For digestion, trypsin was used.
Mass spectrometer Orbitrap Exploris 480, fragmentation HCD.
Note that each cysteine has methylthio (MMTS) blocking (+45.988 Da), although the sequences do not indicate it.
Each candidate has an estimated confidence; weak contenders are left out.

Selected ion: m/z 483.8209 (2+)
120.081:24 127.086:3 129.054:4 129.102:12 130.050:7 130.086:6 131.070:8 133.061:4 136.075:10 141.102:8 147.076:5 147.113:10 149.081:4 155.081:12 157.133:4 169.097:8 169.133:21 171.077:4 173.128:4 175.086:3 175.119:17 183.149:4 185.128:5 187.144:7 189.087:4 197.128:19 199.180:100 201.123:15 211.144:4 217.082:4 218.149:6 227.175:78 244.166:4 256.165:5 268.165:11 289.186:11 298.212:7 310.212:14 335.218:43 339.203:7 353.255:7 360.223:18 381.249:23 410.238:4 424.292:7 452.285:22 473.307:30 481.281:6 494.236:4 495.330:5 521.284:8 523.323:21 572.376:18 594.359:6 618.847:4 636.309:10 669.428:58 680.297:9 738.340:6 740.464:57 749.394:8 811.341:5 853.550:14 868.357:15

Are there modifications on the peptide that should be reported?
No, none to report.

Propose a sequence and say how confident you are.
ILAPVLAAAK (very high)

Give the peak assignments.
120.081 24 unknown
127.086 3 unknown
129.054 4 unknown
129.102 12 y1-H2O
130.050 7 unknown
130.086 6 y1-NH3
131.070 8 unknown
133.061 4 unknown
136.075 10 unknown
141.102 8 internal-AP-CO
147.076 5 unknown
147.113 10 y1
149.081 4 unknown
155.081 12 unknown
157.133 4 internal-LA-CO
169.097 8 internal-AP
169.133 21 internal-PV-CO
171.077 4 unknown
173.128 4 unknown
175.086 3 unknown
175.119 17 unknown
183.149 4 unknown
185.128 5 internal-LA
187.144 7 unknown
189.087 4 unknown
197.128 19 internal-PV
199.180 100 a2
201.123 15 y2-NH3
211.144 4 unknown
217.082 4 unknown
218.149 6 y2
227.175 78 b2
244.166 4 unknown
256.165 5 internal-LAA
268.165 11 internal-APV
289.186 11 y3
298.212 7 b3
310.212 14 internal-PVL
335.218 43 y7++
339.203 7 unknown
353.255 7 unknown
360.223 18 y4
381.249 23 internal-LAPV
410.238 4 unknown
424.292 7 unknown
452.285 22 internal-PVLAA
473.307 30 y5
481.281 6 unknown
494.236 4 unknown
495.330 5 unknown
521.284 8 unknown
523.323 21 internal-PVLAAA
572.376 18 y6
594.359 6 unknown
618.847 4 unknown
636.309 10 unknown
669.428 58 y7
680.297 9 unknown
738.340 6 unknown
740.464 57 y8
749.394 8 unknown
811.341 5 unknown
853.550 14 y9
868.357 15 unknown

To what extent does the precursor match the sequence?
The expected m/z is 483.8210, making the error -0.1 ppm.

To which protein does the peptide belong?
Uncharacterized protein (AXG93_2402s1420, A0A176VUI9), residues 819 to 828; it is shared, with other genes numbering 1.

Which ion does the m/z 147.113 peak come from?
That's y1 at m/z 147.113, in other words the last residue (K), charge 1+.

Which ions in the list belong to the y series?
y1, y2, y3, y4, y5, y6, y7, y8 and y9.